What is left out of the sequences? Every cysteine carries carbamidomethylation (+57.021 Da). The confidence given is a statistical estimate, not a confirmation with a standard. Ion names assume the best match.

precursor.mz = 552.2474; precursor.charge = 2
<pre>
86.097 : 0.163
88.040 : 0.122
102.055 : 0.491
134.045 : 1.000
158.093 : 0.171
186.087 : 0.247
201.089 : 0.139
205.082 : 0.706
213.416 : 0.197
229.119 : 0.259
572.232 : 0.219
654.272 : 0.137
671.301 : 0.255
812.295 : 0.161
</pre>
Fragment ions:
- 88.040: Imm-D
- 102.055: Imm-E
- 134.045: y1
- 158.093: a2
- 186.087: b2
- 201.089: internal-AE
- 205.082: y2
- 229.119: internal-EV
- 572.232: b6
- 654.272: b7-NH3
- 671.301: b7
ID: NAADAEVVEAD [0.99]
Modifications: none
Calculated monoisotopic mass: 1102.4778 Da
Precursor mass error: +2.2 ppm
Share of listed intensity explained: 88%
Cleavages seen: 5 of 10
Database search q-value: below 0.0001
Precursor neutral mass: 1102.480 Da

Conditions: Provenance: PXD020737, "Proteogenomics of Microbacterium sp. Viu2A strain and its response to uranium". Source species: Microbacterium sp. Conditions of this sample: strain: Viu2A. Proteolysis: trypsin. Instrument of acquisition: Q Exactive HF.